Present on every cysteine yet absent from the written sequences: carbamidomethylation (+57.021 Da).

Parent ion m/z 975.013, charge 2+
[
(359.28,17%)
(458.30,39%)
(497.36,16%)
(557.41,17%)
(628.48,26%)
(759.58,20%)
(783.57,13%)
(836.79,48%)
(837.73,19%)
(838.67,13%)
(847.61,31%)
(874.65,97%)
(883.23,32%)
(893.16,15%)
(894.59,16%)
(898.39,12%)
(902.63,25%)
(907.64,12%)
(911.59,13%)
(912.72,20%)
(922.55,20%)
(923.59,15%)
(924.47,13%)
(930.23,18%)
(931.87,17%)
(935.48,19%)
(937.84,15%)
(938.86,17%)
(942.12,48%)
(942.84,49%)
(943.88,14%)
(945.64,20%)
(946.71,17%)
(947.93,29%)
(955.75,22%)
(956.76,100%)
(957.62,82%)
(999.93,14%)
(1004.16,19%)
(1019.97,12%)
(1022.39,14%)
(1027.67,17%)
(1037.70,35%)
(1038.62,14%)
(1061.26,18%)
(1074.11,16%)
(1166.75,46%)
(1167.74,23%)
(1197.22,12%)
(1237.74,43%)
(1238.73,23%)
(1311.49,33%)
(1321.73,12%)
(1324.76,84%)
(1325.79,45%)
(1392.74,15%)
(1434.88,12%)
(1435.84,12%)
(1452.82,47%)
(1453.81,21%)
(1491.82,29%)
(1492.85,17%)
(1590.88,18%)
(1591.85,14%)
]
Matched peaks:
359.28: y3 +LAR
458.30: y4 +V
557.41: y5 +V
628.48: y6 +A
759.58: y7 +M
922.55: y8 +Y
1037.70: y9 +D
1166.75: y10 +E
1237.74: y11 +A
1324.76: y12 +S
1452.82: y13 +Q
847.61: y16^2+ +AGL
883.23: y17^2+ +A
497.36: b6
783.57: b9 +QSA
912.72: b10 +E
1027.67: b11 +D
1321.73: b13 +YM
1392.74: b14 +A
1491.82: b15 +V
1590.88: b16 +V
894.59: b10-H2O
1038.62: y9 iso1
1167.74: y10 iso1
1238.73: y11 iso1
1325.79: y12 iso1
1453.81: y13 iso1
1492.85: b15 iso1
1591.85: b16 iso1
Suggested sequence: ALAAGLQSAEDYMAVVLAR [very strong]
Modifications: none; Molecular formula: C85H141N23O27S; Share of listed intensity explained: 46%; Taxon: Chlamydomonas reinhardtii

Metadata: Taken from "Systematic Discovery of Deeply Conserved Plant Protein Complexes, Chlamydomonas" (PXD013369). The sample was sourced from Chlamydomonas reinhardtii. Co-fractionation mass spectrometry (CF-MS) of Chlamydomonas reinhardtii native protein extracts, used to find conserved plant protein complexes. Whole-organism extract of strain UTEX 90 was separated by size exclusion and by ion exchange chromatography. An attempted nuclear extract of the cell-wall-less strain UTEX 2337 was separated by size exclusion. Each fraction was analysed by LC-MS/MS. Sample conditions: run type: fraction series; strain: UTEX 2337 (cell wall-less); material: whole cells; extract: nuclear extract (CelLytic PN kit); method: size exclusion fractionation (BioSep-SEC-s4000), Orbitrap Fusion; fraction: 27. Digestion: trypsin. Expect fragment mass errors of up to 0.5 m/z.